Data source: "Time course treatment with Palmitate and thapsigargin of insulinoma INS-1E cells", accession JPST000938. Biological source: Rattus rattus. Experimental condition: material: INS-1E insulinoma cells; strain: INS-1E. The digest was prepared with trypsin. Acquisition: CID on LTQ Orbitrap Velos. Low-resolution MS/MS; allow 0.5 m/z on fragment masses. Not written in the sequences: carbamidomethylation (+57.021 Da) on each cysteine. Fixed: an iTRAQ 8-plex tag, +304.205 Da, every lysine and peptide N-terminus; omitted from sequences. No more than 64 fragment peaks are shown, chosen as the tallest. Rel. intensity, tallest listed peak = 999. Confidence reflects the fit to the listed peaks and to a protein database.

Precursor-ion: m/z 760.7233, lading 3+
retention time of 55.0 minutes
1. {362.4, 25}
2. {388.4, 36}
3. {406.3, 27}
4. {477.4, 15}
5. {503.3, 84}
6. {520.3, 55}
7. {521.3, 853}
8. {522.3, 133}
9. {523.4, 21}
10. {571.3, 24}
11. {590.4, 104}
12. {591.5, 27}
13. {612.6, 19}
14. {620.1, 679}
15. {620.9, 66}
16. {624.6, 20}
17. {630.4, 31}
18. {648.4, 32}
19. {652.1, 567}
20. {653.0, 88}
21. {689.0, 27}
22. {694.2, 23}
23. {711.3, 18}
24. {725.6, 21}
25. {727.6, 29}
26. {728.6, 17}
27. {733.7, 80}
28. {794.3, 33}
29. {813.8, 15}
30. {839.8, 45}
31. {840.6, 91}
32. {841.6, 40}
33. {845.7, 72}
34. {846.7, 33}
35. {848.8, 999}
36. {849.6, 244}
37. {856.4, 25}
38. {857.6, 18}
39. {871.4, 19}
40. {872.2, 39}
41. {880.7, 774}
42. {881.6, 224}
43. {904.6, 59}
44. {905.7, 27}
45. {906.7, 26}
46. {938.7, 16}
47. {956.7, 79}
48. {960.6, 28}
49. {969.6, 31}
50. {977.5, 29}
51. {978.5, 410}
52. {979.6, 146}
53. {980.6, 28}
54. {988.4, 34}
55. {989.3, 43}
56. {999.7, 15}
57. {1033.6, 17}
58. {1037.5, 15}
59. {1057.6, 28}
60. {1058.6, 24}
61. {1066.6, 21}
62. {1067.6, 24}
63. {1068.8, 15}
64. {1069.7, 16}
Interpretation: TDPGTSDLREPLPM(+15.99)QFR
Reliability: 0.90
PTMs: oxidation on M14 | Elemental formula: C91[13C]7H158N27[15N]O32S | Theoretical neutral mass: 2279.1523 Da | Share of listed intensity explained: 47% | Source protein: E3 ubiquitin-protein ligase BRE1B (Rnf40, Q8CJB9) | Observed mass: 2279.148 Da
Labelled peaks:
1. {362.4, 25} (none)
2. {388.4, 36} (none)
3. {406.3, 27} (b1)
4. {477.4, 15} (none)
5. {503.3, 84} (b2-H2O)
6. {520.3, 55} (none)
7. {521.3, 853} (b2)
8. {522.3, 133} (b2 isotope)
9. {523.4, 21} (none)
10. {571.3, 24} (none)
11. {590.4, 104} (a3)
12. {591.5, 27} (none)
13. {612.6, 19} (none)
14. {620.1, 679} (none)
15. {620.9, 66} (none)
16. {624.6, 20} (none)
17. {630.4, 31} (none)
18. {648.4, 32} (none)
19. {652.1, 567} (y10++)
20. {653.0, 88} (none)
21. {689.0, 27} (b10++)
22. {694.2, 23} (none)
23. {711.3, 18} (none)
24. {725.6, 21} (none)
25. {727.6, 29} (none)
26. {728.6, 17} (none)
27. {733.7, 80} (none)
28. {794.3, 33} (none)
29. {813.8, 15} (none)
30. {839.8, 45} (none)
31. {840.6, 91} (none)
32. {841.6, 40} (none)
33. {845.7, 72} (none)
34. {846.7, 33} (none)
35. {848.8, 999} (none)
36. {849.6, 244} (none)
37. {856.4, 25} (none)
38. {857.6, 18} (none)
39. {871.4, 19} (none)
40. {872.2, 39} (none)
41. {880.7, 774} (y15++)
42. {881.6, 224} (none)
43. {904.6, 59} (y7)
44. {905.7, 27} (y7 isotope)
45. {906.7, 26} (none)
46. {938.7, 16} (none)
47. {956.7, 79} (none)
48. {960.6, 28} (b7-H2O)
49. {969.6, 31} (none)
50. {977.5, 29} (none)
51. {978.5, 410} (b7)
52. {979.6, 146} (b7 isotope)
53. {980.6, 28} (none)
54. {988.4, 34} (none)
55. {989.3, 43} (none)
56. {999.7, 15} (none)
57. {1033.6, 17} (none)
58. {1037.5, 15} (none)
59. {1057.6, 28} (none)
60. {1058.6, 24} (none)
61. {1066.6, 21} (none)
62. {1067.6, 24} (none)
63. {1068.8, 15} (none)
64. {1069.7, 16} (none)